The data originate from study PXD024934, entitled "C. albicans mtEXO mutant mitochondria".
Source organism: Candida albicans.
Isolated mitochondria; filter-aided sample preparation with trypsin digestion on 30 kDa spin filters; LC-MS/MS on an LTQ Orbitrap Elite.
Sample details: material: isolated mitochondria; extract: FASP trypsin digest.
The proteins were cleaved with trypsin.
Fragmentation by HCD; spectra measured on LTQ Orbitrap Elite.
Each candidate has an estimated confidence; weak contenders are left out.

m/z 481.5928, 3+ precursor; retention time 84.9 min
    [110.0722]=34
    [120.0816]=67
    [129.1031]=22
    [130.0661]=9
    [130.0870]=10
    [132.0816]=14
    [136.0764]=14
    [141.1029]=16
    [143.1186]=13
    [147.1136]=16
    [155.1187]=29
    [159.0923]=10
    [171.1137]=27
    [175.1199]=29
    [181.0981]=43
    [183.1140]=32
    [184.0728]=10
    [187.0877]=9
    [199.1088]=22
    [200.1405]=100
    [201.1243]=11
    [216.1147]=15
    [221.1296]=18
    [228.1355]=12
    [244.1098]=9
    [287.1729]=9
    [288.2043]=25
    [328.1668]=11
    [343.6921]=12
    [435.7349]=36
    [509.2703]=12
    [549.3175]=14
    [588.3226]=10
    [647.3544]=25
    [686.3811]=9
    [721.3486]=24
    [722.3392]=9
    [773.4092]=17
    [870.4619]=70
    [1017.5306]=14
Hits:
  NLPTFPSHNFIR (prob. 0.99)
Modifications: none | Mass error: +6.9 ppm | Intensity explained: 61% | Bond coverage: 8 of 11 | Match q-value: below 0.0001 | Observed mass: 1441.757 Da | Stretches of unproven order: N1-L2, P3-T4, N9-F10
Interpreted peaks: 175.1199 is y1 | 288.2043 is y2 | 549.3175 is y4 | 686.3811 is y5 | 343.6921 is y5++ | 773.4092 is y6 | 870.4619 is y7 | 435.7349 is y7++ | 1017.5306 is y8 | 509.2703 is y8++ | 228.1355 is b2 | 200.1405 is a2 | 171.1137 is int PT-CO | 181.0981 is int PT-H2O | 199.1088 is int PT | 110.0722 is H immonium | 120.0816 is F immonium